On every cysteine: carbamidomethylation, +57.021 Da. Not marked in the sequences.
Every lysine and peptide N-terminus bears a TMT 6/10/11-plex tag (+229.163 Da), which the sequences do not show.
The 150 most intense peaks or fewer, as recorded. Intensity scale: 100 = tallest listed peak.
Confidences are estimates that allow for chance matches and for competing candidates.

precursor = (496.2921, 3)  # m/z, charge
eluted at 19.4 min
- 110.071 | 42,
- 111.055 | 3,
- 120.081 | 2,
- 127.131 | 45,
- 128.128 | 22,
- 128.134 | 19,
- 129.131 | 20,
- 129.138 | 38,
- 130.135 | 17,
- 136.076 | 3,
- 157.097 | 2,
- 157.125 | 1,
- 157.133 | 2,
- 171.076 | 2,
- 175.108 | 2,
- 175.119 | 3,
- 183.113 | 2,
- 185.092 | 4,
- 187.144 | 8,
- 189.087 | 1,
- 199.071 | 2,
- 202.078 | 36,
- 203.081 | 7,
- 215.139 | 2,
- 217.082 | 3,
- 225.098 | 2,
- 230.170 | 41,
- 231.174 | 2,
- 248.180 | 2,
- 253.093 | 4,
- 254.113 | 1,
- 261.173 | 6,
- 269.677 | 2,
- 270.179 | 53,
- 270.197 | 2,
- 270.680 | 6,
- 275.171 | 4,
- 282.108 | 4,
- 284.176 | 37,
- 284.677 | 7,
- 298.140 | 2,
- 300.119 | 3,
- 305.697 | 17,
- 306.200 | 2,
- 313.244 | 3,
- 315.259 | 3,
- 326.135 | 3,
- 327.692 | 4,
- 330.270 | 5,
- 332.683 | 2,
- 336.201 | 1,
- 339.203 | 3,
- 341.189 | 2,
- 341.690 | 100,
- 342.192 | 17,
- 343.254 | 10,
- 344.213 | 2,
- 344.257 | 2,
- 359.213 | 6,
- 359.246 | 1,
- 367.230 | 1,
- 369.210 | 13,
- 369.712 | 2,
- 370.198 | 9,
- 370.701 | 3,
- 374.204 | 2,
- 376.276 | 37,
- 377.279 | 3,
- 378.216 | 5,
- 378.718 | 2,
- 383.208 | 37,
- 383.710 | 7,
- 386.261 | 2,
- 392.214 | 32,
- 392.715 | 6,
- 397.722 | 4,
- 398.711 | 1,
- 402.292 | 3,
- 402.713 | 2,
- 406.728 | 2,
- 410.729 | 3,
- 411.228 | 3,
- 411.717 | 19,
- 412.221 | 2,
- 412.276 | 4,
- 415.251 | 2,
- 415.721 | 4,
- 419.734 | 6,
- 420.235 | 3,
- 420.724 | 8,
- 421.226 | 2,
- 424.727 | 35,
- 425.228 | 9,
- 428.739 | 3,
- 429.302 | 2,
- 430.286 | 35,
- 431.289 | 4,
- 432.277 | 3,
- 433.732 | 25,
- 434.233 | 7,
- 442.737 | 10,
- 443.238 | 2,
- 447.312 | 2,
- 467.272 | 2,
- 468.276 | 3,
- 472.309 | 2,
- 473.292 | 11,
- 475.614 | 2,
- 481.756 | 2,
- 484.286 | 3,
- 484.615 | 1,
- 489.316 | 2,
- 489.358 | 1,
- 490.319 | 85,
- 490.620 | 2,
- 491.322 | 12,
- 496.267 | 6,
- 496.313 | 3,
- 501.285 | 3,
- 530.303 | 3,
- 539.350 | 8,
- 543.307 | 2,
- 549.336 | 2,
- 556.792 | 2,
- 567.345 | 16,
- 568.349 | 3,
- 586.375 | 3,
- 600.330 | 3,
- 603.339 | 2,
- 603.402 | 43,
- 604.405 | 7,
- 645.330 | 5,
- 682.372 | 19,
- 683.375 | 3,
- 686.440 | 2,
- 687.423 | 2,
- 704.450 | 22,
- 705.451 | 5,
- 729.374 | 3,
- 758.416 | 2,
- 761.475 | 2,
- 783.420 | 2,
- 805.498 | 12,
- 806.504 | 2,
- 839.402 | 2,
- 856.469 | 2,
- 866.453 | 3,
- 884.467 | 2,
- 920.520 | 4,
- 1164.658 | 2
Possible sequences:
1. LSHDTTLNK [99%]
Mods: only the fixed ones
Chemical formula: C59[13C]8H113N15[15N]2O20
Theoretical neutral mass: 1485.8557 Da
Intensity explained: 70%
Bond coverage: 8 of 8
Measured neutral mass: 1485.854 Da
Stretches of unproven order: none
Ions assigned: 110.071 -> imm. H | 127.131 -> reporter ion | 128.128 -> reporter ion | 128.134 -> reporter ion | 129.131 -> reporter ion | 129.138 -> reporter ion | 130.135 -> reporter ion | 187.144 -> internal TL-CO | 189.087 -> internal DT-CO | 199.071 -> internal DT-H2O | 215.139 -> internal TL | 217.082 -> internal DT | 225.098 -> internal SH | 230.170 -> intact tag | 231.174 -> intact tag isotope | 253.093 -> internal HD | 275.171 -> b3-H2O 2+ | 284.176 -> b3 2+ | 284.677 -> b3 2+ isotope | 315.259 -> a1 | 332.683 -> b4-H2O 2+ | 341.690 -> b4 2+ | 342.192 -> b4 2+ isotope | 343.254 -> b1 | 344.213 -> y4-NH3 2+ | 344.257 -> b1 isotope | 359.246 -> y1-NH3 | 376.276 -> y1 | 377.279 -> y1 isotope | 383.208 -> b5-H2O 2+ | 383.710 -> b5-H2O 2+ isotope | 392.214 -> b5 2+ | 392.715 -> b5 2+ isotope | 402.292 -> a2 | 412.276 -> b2-H2O | 430.286 -> b2 | 431.289 -> b2 isotope | 433.732 -> b6-H2O 2+ | 434.233 -> b6-H2O 2+ isotope | 442.737 -> b6 2+ | 443.238 -> b6 2+ isotope | 472.309 -> y2-H2O | 473.292 -> y2-NH3 | 490.319 -> y2 | 490.620 -> precursor-NH3 3+ | 491.322 -> y2 isotope | 539.350 -> a3 | 549.336 -> b3-H2O | 567.345 -> b3 | 568.349 -> b3 isotope | 586.375 -> y3-NH3 | 603.402 -> y3 | 604.405 -> y3 isotope | 682.372 -> b4 | 683.375 -> b4 isotope | 686.440 -> y4-H2O | 687.423 -> y4-NH3 | 704.450 -> y4 | 705.451 -> y4 isotope | 783.420 -> b5 | 805.498 -> y5 | 806.504 -> y5 isotope | 856.469 -> a6 | 866.453 -> b6-H2O | 884.467 -> b6 | 920.520 -> y6

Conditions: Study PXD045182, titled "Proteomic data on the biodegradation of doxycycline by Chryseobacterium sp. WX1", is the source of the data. Source organism: Chryseobacterium sp. P567. The sample: strain: WX1; material: cells; time: 24 h; medium: doxycycline degradation medium. The proteins underwent trypsin digestion. Instrument and fragmentation method: Orbitrap Exploris 480, HCD.